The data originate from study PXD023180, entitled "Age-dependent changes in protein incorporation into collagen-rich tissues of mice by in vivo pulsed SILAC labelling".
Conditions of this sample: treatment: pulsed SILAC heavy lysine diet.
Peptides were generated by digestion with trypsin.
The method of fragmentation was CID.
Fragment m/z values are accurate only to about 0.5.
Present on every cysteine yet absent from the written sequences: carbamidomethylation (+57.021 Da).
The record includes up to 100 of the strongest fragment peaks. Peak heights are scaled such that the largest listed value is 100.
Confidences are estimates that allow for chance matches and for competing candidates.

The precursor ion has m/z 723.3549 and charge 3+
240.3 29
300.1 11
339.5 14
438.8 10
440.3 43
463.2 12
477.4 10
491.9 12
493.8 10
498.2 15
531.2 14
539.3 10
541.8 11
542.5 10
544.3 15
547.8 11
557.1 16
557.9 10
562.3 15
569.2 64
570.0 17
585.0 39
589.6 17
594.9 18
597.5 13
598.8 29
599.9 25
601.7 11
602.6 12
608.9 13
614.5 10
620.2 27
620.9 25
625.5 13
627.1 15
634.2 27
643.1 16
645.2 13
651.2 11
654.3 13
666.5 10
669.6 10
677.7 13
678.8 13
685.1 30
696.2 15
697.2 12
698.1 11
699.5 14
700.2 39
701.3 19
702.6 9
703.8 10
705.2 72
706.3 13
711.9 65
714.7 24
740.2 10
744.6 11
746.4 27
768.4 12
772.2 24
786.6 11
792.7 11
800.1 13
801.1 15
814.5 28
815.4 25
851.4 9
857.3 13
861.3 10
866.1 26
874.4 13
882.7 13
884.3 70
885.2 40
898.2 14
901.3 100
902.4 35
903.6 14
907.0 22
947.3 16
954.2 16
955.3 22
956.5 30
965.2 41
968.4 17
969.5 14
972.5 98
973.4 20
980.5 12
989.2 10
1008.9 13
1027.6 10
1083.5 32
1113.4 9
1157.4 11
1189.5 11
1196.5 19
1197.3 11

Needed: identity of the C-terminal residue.
The residue is lysine (K).

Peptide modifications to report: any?
Yes, it has a heavy SILAC label on K4, oxidation on M5 and a heavy SILAC label on K19.

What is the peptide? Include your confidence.
SELK(+6)M(ox)EIDDLASNMETVSK(+6)
Match probability: 0.99

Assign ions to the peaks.
240.3 y2+, 440.3 y4+, 569.2 y5+, 700.2 y6+, 814.5 y7+, 901.3 y8+, 972.5 y9+, 968.4 b8+, 1083.5 b9+, 542.5 b9++, 1196.5 b10+, 598.8 b10++, 965.2 b17++, 570.0 y5+ M+1, 701.3 y6+ M+1, 902.4 y8+ M+1, 973.4 y9+ M+1, 1197.3 b10+ M+1

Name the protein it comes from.
Myosin-4 (Myh4, Q5SX39), residues 1226 to 1244.